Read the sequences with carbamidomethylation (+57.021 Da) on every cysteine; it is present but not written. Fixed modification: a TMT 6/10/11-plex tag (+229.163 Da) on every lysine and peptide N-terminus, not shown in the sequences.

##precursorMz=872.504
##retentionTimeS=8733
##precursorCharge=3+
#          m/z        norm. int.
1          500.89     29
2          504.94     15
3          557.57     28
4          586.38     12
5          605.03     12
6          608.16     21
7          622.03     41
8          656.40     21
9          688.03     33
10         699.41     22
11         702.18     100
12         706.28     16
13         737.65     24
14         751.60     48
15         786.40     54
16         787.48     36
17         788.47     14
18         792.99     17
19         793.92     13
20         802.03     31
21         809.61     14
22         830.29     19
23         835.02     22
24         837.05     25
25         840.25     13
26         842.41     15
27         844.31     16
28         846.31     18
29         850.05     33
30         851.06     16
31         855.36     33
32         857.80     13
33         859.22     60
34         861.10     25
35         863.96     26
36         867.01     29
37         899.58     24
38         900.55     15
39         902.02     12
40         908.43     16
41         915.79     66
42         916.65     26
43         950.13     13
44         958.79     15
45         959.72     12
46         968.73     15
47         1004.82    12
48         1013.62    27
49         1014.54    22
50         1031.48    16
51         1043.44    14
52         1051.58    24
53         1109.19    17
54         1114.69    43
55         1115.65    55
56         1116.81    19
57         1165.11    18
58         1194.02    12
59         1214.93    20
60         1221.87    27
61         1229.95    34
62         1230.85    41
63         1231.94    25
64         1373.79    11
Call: GIKNELECVTNISLANIIR (99%)
Mods: only the fixed ones; Formula: C108[13C]8H201N29[15N]2O34S; Calculated mass: 2614.4882 Da; Intensity explained: 44%; Backbone bonds with an ion: 10 of 18; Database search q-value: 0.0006; Protein match: Actin-binding protein WASF1 (WASF1, Q92558); Protein positions: 21-39; Species: Homo sapiens; Observed mass: 2614.490 Da; Residues whose order the peaks leave open: G1-E5, L6-E7, N16-R19
What each peak is: y5 at 586.38 | y6 at 699.41 | y7 at 786.40 | y8 at 899.58 | y9 at 1013.62 | y10 at 1114.69 | y12 at 1373.79 | b5 2+ at 500.89 | b7 2+ at 622.03 | b8 2+ at 702.18 | b9 2+ at 751.60 | b10 2+ at 802.03 | b11 2+ at 859.22 | b12 2+ at 915.79 | b15 2+ at 1051.58 | b11-H2O 2+ at 850.05 | y18 2+ or b17 2+ at 1165.11 | y7 iso1 at 787.48 | y8 iso1 at 900.55 | y9 iso1 at 1014.54

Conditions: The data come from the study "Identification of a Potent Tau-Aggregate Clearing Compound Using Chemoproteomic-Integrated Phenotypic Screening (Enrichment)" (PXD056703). Biological source: Homo sapiens. Conditions of this sample: strain: SH-SY5Y; material: cell lysate; extract: streptavidin enrichment of probe-labelled proteins. Cleaved with trypsin. Fragmentation by CID; spectra measured on Orbitrap Fusion Lumos. Fragment m/z values are accurate only to about 0.5.